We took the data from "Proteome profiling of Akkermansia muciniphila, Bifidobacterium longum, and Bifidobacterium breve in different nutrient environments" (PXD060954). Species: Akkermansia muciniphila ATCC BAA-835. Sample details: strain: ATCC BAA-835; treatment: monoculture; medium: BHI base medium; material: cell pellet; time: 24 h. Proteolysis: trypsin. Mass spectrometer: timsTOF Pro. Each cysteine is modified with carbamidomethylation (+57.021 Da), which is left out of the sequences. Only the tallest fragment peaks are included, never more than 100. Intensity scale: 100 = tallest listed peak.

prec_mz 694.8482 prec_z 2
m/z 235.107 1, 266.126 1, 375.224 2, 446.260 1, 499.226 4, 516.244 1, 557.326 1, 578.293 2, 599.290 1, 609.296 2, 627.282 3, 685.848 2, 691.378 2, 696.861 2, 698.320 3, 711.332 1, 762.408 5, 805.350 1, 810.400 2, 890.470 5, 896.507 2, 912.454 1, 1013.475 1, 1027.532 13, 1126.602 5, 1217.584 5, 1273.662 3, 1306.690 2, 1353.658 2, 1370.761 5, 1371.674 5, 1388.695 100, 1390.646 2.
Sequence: DFVHQALTCVAK
Assignment confidence: secure
Modified residues: only the fixed ones
Chemical formula: C61H97N17O18S
Calculated mass: 1387.6918 Da
Intensity explained: 80%
Bond coverage: 8 of 11
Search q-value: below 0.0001
Observed mass: 1387.682 Da
Peak annotations:
- y5, 578.293
- y6, 691.378
- y7, 762.408
- y8, 890.470
- y9, 1027.532
- y10, 1126.602
- y11, 1273.662
- b4, 499.226
- b5, 627.282
- b6, 698.320
- b8, 912.454
- a2, 235.107
- a5, 599.290
- precursor-H2O++, 685.848
- precursor, 1388.695